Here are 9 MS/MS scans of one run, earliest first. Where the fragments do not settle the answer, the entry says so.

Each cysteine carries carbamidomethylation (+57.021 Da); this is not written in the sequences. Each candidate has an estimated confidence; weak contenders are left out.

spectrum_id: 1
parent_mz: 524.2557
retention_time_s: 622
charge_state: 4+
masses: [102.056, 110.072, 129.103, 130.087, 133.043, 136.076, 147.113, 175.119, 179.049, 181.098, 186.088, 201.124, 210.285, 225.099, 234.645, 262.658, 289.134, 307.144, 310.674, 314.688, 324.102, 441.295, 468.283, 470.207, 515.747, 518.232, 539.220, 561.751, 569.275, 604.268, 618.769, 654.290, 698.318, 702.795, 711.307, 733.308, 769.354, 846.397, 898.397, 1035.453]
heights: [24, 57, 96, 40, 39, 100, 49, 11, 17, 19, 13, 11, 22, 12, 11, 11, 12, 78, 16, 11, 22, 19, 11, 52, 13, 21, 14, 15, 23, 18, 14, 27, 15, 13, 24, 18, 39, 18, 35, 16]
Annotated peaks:
y1+ +K	147.113
y2+ +C	307.144
y3+ +Y	470.207
y4+ +V	569.275
y6+ +GE[+14.0157]	769.354
y7+ +E	898.397
y8+ +H	1035.453
y8++	518.232
y9++ +S	561.751
y10++ +N	618.769
y11++ +A	654.290
y12++ +N	711.307
b2++ +KK	129.103
y1-NH3+	130.087
y2-H2O+	289.134
y12-NH3++	702.795
b4-NH3+	468.283
b4-NH3++	234.645
NA internal	186.088
SH internal	225.099
YC internal	324.102
Imm-E	102.056
Imm-H	110.072
Imm-C(cam)	133.043
Imm-Y	136.076
Leading candidate: KKLDSTNANSHEGE[+14.0157]VYCK [75%]; else KKLDSTNANSHE[+14.0157]GEVYCK [5%]; else none of these [20%]

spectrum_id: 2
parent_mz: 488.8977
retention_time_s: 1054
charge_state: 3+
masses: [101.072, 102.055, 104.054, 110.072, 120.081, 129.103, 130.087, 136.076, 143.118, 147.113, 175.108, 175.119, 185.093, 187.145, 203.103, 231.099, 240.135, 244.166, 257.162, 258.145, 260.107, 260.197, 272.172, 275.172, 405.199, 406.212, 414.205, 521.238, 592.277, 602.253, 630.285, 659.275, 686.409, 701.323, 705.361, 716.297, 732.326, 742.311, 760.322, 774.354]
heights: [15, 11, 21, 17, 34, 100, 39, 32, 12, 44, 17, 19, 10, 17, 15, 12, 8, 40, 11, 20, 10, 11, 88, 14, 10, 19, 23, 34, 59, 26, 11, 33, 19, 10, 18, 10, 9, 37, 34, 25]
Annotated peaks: no assignments
Leading candidate: unassigned

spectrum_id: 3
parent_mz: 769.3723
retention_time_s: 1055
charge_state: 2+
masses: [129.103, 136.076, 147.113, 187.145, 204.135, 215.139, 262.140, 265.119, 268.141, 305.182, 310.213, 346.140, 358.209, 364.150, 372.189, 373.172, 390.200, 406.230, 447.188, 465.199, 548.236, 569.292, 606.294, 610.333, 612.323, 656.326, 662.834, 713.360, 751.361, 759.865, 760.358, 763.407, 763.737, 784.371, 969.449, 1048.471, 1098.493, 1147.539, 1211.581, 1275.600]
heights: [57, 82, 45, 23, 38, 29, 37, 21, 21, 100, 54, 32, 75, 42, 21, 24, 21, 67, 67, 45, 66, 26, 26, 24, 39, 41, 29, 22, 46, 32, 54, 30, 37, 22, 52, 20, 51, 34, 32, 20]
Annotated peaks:
y1+ +K	147.113
y2+ +D	262.140
y3+ +Q	390.200
b5+	610.333
y1-H2O+	129.103
y3-H2O+	372.189
y3-NH3+	373.172
b2-NH3+	268.141
precursor-NH3++	759.865
Imm-Y	136.076
Leading candidate: QRPIDNCYVQDK picked at isotope +2 [90%]
Matched intensity: 23%
Cleavages seen: 4 of 11
From protein: Uncharacterized protein LOC116300603 (LOC116300603, A0A6P8ICM1)

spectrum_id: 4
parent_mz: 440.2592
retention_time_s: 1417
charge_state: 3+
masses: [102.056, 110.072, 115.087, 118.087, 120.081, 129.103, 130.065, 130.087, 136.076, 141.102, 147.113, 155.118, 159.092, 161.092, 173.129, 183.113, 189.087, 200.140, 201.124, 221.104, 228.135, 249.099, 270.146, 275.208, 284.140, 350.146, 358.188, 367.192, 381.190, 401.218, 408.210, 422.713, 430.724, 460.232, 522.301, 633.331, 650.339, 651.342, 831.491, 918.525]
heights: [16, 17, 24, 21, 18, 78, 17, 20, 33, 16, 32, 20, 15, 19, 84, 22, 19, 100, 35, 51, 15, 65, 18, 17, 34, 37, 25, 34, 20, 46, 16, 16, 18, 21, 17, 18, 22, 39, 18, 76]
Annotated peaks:
y1+ +K	147.113
y2+ +K	275.208
y7+	831.491
y8+ +S	918.525
b2+ +IS	201.124
y1-H2O+	129.103
y1-NH3+	130.087
b2-H2O+	183.113
a2+	173.129
Imm-E	102.056
Leading candidate: ISTVSSNLELKK [90%]
Matched intensity: 32%
Cleavages seen: 5 of 11
From protein: SH3 domain-binding glutamic acid-rich-like protein 3 (LOC116303172, A0A6P8IQ09)

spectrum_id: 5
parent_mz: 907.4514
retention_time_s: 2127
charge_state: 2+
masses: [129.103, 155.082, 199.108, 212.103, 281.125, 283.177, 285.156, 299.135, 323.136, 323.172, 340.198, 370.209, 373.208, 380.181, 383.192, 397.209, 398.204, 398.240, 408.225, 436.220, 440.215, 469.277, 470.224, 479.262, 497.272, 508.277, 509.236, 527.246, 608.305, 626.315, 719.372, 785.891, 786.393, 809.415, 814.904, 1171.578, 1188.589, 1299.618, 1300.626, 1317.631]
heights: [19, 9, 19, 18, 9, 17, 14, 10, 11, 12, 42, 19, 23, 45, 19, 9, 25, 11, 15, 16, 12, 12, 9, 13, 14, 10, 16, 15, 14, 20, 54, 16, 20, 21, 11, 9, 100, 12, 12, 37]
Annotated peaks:
y3+ +PTY	380.181
y4+ +K	508.277
y6+ +PN	719.372
y11+	1188.589
y12+ +E	1317.631
y15++ +PGV	785.891
b5+	398.204
b6+ +V	497.272
b7+ +E	626.315
y12-H2O+	1299.618
b4-H2O+	323.172
b6-H2O+	479.262
b7-H2O+	608.305
a5+	370.209
a6+	469.277
GP internal	155.082
PT internal	199.108
PN internal	212.103
SGPG internal	299.135
PNK internal	340.198
PGVE internal	383.192
VEPN internal	440.215
PSGVE internal	470.224
y15++ 13C	786.393
y12-H2O+ 13C	1300.626
Leading candidate: VSGPGVEPSGVEPNKPTY [90%]
Matched intensity: 73%
Cleavages seen: 7 of 17
From protein: Filamin-A-like (LOC116305872, A0A6P8IWE9)

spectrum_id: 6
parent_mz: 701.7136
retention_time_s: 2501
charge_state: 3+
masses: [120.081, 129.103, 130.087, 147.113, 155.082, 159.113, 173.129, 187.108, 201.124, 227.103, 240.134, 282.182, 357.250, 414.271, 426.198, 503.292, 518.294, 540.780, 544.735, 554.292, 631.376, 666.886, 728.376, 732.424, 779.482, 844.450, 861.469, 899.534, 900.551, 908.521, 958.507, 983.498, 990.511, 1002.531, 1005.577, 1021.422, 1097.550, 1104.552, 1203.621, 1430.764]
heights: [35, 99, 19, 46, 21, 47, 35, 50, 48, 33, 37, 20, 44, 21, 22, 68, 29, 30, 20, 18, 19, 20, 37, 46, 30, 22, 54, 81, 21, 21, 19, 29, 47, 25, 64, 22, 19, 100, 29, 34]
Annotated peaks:
y1+ +K	147.113
y3+ +PL	357.250
y6+ +FFK	779.482
y7+ +E	908.521
y8+ +P	1005.577
y8++	503.292
y13+	1430.764
y15++ +EK	844.450
y17++ +VE	958.507
b2+ +VS	187.108
b11+	1097.550
y1-H2O+	129.103
y1-NH3+	130.087
a2+	159.113
AAP internal	240.134
PEGAA internal	426.198
Imm-F	120.081
Leading candidate: VSVEEKPEGAAPEFFKPLK picked at isotope +1 [90%]
Matched intensity: 46%
Cleavages seen: 8 of 18
From protein: Titin-like isoform X3 (LOC116288075, A0A6P8HDK5)

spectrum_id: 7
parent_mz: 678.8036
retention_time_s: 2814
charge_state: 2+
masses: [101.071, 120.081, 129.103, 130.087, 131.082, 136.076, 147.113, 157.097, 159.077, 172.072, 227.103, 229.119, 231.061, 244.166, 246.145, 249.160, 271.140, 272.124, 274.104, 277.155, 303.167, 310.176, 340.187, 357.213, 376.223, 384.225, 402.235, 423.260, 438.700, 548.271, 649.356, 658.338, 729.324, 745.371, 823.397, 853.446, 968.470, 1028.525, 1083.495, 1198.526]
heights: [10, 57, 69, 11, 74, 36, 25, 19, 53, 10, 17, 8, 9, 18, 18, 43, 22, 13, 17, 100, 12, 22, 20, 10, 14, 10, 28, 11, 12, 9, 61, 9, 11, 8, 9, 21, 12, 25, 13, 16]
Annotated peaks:
y1+ +K	147.113
y2+ +Y	310.176
y5+ +PE[+14.0157]V	649.356
y7+ +GF	853.446
y8+ +D	968.470
y9+ +D	1083.495
y10+ +D	1198.526
b2+ +SA	159.077
b3+ +D	274.104
y1-H2O+	129.103
y1-NH3+	130.087
a2+	131.082
DD internal	231.061
PE[+14.0157]V internal	340.187
Imm-F	120.081
Imm-Y	136.076
Leading candidate: SADDDGFPE[+14.0157]VYK [60%]; else none of these [40%]

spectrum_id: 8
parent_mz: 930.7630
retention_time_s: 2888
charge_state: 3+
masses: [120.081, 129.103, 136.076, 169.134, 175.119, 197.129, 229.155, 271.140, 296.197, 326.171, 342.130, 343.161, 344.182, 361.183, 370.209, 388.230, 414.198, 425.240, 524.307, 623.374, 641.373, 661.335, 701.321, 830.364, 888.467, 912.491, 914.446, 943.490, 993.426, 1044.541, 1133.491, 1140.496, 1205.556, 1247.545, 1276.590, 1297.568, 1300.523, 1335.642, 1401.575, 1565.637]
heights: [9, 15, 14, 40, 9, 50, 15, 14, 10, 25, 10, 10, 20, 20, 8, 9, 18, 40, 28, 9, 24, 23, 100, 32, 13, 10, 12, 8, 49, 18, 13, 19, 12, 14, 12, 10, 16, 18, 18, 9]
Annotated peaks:
y1+ +R	175.119
y3+ +EG	361.183
y6+ +PQD	701.321
y7+ +E	830.364
y8+ +Y	993.426
y9+ +F	1140.496
y10+ +C	1300.523
y11+ +T	1401.575
y19++	1133.491
y21++ +EV	1247.545
b2+ +VP	197.129
b3+ +V	296.197
b4+ +E	425.240
b5+ +V	524.307
b6+ +V	623.374
a2+	169.134
PVE internal	326.171
Imm-F	120.081
Imm-Y	136.076
Leading candidate: VPVEVVSNKDGTYTCFYEPQDEGR picked at isotope +1 [98%]
Matched intensity: 64%
Cleavages seen: 13 of 23
From protein: Filamin-A-like (LOC116305872, A0A6P8IWE9)

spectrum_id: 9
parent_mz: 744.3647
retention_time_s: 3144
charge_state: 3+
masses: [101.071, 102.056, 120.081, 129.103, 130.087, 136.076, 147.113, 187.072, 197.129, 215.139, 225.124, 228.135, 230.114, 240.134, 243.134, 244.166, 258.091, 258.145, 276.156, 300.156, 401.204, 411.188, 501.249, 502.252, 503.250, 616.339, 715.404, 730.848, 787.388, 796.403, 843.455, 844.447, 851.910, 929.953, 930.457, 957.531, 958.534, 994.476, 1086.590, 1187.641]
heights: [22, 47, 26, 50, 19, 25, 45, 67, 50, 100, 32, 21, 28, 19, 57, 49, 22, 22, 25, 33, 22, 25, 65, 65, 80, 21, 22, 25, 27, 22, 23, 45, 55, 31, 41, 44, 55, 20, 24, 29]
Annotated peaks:
y1+ +K	147.113
y2+ +E	276.156
y12++	730.848
y13++ +L	787.388
y14++ +E	851.910
y16++ +GV	929.953
y17++ +E	994.476
b2+ +EL	243.134
y1-H2O+	129.103
y1-NH3+	130.087
y2-H2O+	258.145
b2-H2O+	225.124
b4-H2O+	411.188
a1+	102.056
a2+	215.139
LEG internal	300.156
y16++ 13C	930.457
Leading candidate: ELEGVELEGDERLNELEEK picked at isotope +1 [90%]
Matched intensity: 44%
Cleavages seen: 7 of 18
From protein: Tropomyosin-2-like (LOC116295717, A0A6P8I3W1)

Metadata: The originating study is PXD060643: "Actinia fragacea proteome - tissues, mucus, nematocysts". This one is from Actinia fragacea. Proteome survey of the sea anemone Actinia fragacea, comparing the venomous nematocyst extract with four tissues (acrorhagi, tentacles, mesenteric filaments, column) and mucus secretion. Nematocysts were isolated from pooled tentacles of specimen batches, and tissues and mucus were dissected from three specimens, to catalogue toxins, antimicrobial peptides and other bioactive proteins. The sample: extract: SDT buffer protein extract, trypsin digest. Protein cleavage by trypsin. The instrument in this experiment was Q Exactive HF; ions were fragmented by HCD.